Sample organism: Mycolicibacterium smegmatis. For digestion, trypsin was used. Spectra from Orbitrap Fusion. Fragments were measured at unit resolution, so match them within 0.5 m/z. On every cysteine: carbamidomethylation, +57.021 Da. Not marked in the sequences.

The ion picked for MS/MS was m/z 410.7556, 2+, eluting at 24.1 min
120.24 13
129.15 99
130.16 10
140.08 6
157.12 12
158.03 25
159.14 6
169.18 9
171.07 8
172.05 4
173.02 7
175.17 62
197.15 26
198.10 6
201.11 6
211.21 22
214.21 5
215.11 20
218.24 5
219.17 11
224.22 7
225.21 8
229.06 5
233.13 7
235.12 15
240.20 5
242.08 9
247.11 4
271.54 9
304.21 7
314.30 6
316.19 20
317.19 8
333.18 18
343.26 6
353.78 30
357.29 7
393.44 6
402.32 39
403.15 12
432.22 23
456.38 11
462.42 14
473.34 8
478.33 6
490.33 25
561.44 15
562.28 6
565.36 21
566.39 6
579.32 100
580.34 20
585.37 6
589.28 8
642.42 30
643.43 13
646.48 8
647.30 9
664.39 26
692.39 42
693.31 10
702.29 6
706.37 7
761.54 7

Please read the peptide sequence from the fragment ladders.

In neutral form, the 2+ precursor at m/z 410.7556 has a mass of 819.497 Da.

y ladder, starting at 19.018 for water plus a proton, read from the C-terminus:
y1 175.17: +156.15 = R
y3 333.18: +158.01 = possibly A + S, or G + T (order not shown)
y4 432.22: +99.04 = V
y5 579.32: +147.10 = F
y6 692.39: +113.07 = L/I
From the last y ion to the whole peptide (MH+): 128.11 = K/Q

b series, reading in from the N-terminus, initial value a proton (1.007):
b2 242.08: +241.07 = possibly K/Q + L/I (order not shown)
b(n) 589.28: +347.20 = an open gap
b(n) 646.48: +57.20 = G
MH+ minus water minus the last b ion: 156.01 = R

Across the two ladders, b 589.28 to the complement of y 333.18: 100.95 = T

Peptide match KIFVTGR; calc. mass 819.497 Da. The masses do not tell L from I or K from Q, so that choice is not read from the ladders.

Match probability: 99%
Explained peaks:
175.17  y1+
333.18  y3+
432.22  y4+
579.32  y5+
692.39  y6+
242.08  b2+
589.28  b5+
646.48  b6+
157.12  y1-H2O+
215.11  y2-NH3+
316.19  y3-NH3+
224.22  b2-H2O+
225.21  b2-NH3+
580.34  y5+ 13C
693.31  y6+ 13C